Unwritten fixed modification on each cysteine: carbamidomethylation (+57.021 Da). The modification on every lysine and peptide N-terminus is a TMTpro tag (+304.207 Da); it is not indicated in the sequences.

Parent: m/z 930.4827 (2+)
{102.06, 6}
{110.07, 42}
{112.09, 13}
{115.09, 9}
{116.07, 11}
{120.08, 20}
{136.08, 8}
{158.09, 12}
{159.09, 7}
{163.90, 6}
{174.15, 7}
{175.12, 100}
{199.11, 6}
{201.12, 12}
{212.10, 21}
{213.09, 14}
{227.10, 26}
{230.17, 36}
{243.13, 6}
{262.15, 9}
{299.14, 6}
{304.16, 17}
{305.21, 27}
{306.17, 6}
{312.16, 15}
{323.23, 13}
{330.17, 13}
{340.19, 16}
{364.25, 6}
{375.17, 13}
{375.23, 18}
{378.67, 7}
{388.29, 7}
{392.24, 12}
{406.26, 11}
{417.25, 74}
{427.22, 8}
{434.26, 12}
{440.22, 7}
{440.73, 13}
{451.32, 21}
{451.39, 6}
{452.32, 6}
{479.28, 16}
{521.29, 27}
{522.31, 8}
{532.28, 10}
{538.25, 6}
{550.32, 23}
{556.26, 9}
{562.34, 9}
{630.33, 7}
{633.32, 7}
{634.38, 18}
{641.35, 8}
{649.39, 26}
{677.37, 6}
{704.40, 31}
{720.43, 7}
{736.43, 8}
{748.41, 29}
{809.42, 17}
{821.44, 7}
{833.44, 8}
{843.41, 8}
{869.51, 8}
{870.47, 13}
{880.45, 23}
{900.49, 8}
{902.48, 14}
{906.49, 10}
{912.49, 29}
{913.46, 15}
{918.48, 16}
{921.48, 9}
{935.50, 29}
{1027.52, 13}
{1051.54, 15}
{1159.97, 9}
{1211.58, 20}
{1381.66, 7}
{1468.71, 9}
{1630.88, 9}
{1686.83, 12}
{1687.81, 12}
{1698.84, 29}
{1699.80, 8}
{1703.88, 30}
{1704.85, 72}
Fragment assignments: 102.06 Imm-E, 112.09 Imm-R-NH3, 120.08 Imm-F, 158.09 y(1)-NH3, 175.12 y(1), 304.16 y(2), 305.21 tag ion, 364.25 a(1), 392.24 b(1), 417.25 y(3), 479.28 b(2), 532.28 y(4), 550.32 b(3), 633.32 y(5), 649.39 b(4), 809.42 b(5), 833.44 y(7), 880.45 b(6), 921.48 precursor-H2O^2+, 1027.52 b(7), 1051.54 y(9), 1211.58 y(10), 1381.66 y(12), 1468.71 y(13)
Peptide call: SSAVCAFSLTDIER - very high, 99%
Molecular formula: C73[13C]7H131N19[15N]2O27S
Monoisotopic mass: 1858.9420 Da
Precursor mass error: +4.8 ppm
Intensity explained: 34%
Bond coverage: 12 of 13
Protein: Semaphorin-4A (Sema4a, Q62178)
Position in protein: 335-348
Neutral mass: 1858.951 Da

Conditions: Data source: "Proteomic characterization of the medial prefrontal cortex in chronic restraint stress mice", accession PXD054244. The material is from Mus musculus. Sample details: material: medial prefrontal cortex. Proteins were subjected to digestion with trypsin. These spectra were measured on Orbitrap Fusion Lumos.